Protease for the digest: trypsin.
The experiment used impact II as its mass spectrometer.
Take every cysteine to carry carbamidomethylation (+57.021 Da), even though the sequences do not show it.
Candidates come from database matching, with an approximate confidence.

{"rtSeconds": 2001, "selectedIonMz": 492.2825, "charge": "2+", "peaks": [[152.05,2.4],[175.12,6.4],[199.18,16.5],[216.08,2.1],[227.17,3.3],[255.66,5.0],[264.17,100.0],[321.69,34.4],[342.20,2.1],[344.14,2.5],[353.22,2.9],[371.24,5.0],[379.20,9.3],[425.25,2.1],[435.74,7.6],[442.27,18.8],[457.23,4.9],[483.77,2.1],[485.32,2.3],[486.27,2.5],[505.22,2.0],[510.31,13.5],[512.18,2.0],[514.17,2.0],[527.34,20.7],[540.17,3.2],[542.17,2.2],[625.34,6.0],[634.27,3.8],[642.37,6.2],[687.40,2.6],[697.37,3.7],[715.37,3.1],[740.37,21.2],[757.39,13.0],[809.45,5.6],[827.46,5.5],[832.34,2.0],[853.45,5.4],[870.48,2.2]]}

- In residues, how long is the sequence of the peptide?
  A total of 8 residues.

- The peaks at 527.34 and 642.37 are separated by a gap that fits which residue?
  The difference is 115.03, which corresponds to aspartate (D), residue mass 115.03.

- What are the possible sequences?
  1. LIDDPVRR | almost certain

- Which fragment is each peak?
  199.18 a2 | 227.17 b2 | 255.66 y4-NH3^2+ | 264.17 y4^2+ | 321.69 y5^2+ | 342.20 b3 | 344.14 IDD internal | 379.20 y6^2+ | 435.74 y7^2+ | 457.23 b4 | 483.77 precursor-NH3^2+ | 510.31 y4-NH3 | 527.34 y4 | 625.34 y5-NH3 | 642.37 y5 | 740.37 y6-NH3 | 757.39 y6 | 809.45 b7 | 853.45 y7-NH3 | 870.48 y7

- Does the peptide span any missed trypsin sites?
  The number of missed sites is 1: after R7.

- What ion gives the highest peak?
  The m/z 264.17 peak is y4^2+, meaning the last 4 residues (PVRR), charge 2+.

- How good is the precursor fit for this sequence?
  That is an error of -5.6 ppm, since the calculated m/z is 492.2853.

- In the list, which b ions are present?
  b2, b3, b4 and b7.